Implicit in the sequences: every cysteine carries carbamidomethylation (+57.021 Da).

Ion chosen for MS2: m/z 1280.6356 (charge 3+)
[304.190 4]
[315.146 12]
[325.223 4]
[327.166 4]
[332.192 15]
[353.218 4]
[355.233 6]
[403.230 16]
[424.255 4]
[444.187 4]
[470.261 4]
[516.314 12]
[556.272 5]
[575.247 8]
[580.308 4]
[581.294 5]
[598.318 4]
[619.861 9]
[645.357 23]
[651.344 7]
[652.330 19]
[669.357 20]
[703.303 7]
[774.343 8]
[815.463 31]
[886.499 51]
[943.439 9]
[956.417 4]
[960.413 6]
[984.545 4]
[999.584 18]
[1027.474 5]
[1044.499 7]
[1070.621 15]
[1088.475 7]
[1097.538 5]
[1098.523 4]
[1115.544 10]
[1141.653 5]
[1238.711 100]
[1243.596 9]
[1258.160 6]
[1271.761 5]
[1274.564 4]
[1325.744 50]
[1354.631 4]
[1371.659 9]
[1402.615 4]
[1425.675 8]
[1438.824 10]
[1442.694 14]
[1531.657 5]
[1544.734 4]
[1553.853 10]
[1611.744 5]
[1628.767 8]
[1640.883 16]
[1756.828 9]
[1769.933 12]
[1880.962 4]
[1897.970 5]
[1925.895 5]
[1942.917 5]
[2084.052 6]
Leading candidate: QLLDQAPDYAQQAWQWQESDLSPAAIAGIEIAGQK
Match probability: 99%
Competing matches: none in contention
Modifications: none
Calculated mass: 3838.8802 Da
Intensity explained: 88%
Bond coverage: 27 of 34
Measured neutral mass: 3838.885 Da
Residues whose order the peaks leave open: Q1-L3, P7-Y9, G28-I29, G33-K35
Peaks accounted for:
332.192 y3
403.230 y4
516.314 y5
645.357 y6
815.463 y8
886.499 y9
999.584 y10
1070.621 y11
1141.653 y12
1238.711 y13
619.861 y13 2+
1325.744 y14
1438.824 y15
1553.853 y16
1640.883 y17
1769.933 y18
1897.970 y19
2084.052 y20
355.233 b3
470.261 b4
598.318 b5
669.357 b6
1044.499 b9
1115.544 b10
1243.596 b11
1371.659 b12
1442.694 b13
1628.767 b14
1756.828 b15
1942.917 b16
1880.962 y19-NH3
580.308 b5-H2O
581.294 b5-NH3
651.344 b6-H2O
652.330 b6-NH3
1027.474 b9-NH3
1354.631 b12-NH3
1425.675 b13-NH3
1611.744 b14-NH3
1925.895 b16-NH3
315.146 int WQ
327.166 int SPAA
353.218 int PAAI
424.255 int PAAIA
444.187 int WQE
575.247 int PDYAQ
703.303 int PDYAQQ

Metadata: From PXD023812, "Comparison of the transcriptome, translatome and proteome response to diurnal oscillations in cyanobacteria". The sample is from Synechocystis sp. PCC 6803 substr. GT-I. The sample: strain: PCC 6803 substrain GT-I; material: cells; medium: BG-11; setting: turbidostat photobioreactor, artificial day-night light regime, 7% CO2. Proteolysis was carried out with trypsin. Instrument: Q Exactive HF (fragmentation by HCD).